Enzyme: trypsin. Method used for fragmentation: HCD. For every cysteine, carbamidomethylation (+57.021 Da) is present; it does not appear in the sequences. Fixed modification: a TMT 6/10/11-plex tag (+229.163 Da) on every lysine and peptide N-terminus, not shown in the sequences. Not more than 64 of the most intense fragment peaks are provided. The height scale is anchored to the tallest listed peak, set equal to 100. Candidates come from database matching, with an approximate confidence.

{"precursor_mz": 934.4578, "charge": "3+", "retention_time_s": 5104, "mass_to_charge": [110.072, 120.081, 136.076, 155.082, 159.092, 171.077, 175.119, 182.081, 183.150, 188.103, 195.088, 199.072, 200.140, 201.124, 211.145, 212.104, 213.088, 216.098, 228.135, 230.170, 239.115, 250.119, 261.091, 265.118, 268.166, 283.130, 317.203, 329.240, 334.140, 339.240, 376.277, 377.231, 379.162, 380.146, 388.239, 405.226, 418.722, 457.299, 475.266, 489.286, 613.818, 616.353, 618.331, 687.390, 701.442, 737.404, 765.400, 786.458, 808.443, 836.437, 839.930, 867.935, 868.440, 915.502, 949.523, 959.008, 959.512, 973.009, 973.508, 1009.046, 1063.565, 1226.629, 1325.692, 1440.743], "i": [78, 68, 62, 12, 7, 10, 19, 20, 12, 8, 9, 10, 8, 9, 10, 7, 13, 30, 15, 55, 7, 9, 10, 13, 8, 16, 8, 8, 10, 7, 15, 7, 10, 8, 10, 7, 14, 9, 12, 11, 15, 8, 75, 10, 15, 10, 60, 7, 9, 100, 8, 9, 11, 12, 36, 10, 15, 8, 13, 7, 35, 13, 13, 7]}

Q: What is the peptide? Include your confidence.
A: SATEFAINYVNTHGPLVMETNTY
Estimated confidence: confident, 99%

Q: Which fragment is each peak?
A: 110.072 [immonium H], 120.081 [immonium F], 136.076 [immonium Y], 155.082 [internal GP], 182.081 [y1], 183.150 [internal PL-CO], 188.103 [internal NT-CO], 195.088 [internal HG], 200.140 [internal IN-CO], 211.145 [internal PL], 216.098 [internal NT], 228.135 [internal IN], 230.170 [cleaved tag], 239.115 [internal TH], 261.091 [internal ME], 265.118 [y2-H2O], 268.166 [internal GPL], 283.130 [y2], 317.203 [b1], 379.162 [y3-H2O], 380.146 [y3-NH3], 388.239 [b2], 405.226 [internal HGPL], 489.286 [b3], 618.331 [b4], 737.404 [a5], 765.400 [b5], 808.443 [a6], 836.437 [b6], 867.935 [b14(2+)], 868.440 [b14(2+) isotope], 949.523 [b7], 973.009 [b16(2+)], 973.508 [b16(2+) isotope], 1063.565 [b8], 1226.629 [b9], 1325.692 [b10]

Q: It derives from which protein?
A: Pyruvate dehydrogenase E1 component subunit alpha (Pdha1, Q7KVX1), residues 312 to 334; it is shared, with other genes numbering 1.